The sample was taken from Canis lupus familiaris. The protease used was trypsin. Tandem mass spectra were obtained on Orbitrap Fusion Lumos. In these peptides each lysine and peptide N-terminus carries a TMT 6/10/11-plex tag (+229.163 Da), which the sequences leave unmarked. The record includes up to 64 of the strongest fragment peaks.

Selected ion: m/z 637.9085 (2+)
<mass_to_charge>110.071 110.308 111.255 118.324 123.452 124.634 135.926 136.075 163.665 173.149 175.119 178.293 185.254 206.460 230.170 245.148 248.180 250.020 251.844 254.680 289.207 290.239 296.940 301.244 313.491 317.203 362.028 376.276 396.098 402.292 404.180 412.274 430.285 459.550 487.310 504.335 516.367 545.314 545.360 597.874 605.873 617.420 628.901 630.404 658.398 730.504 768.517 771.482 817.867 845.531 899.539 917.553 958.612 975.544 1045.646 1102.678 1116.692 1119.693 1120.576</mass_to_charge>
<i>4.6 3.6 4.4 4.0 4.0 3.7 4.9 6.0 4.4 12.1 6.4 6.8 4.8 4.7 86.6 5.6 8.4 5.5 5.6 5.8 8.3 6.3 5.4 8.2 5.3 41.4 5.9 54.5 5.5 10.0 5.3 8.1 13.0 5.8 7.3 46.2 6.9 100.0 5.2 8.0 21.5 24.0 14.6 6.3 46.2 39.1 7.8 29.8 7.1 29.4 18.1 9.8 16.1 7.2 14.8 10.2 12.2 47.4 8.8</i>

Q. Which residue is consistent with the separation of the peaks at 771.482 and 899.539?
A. Spacing 128.057 -> glutamine (Q), residue mass 128.059.

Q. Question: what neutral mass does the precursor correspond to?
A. 1273.802 Da, calculated as (m/z − 1.00728) × 2.

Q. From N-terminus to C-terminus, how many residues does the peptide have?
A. 7 residues.

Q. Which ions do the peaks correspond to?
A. 230.170: cleaved tag, 289.207: a1, 317.203: b1, 376.276: y1, 402.292: a2, 412.274: b2-H2O, 430.285: b2, 487.310: y2-NH3, 504.335: y2, 545.314: b3, 617.420: y3, 628.901: parent-H2O^2, 630.404: a4, 658.398: b4, 730.504: y4, 771.482: b5, 845.531: y5, 899.539: b6, 958.612: y6

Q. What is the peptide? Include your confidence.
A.
- SIDLIQK [95%]

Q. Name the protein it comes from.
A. choline-phosphate cytidylyltransferase (PCYT1A, A0A8C0Z737), residues 271 to 277 (shared; other genes: 1).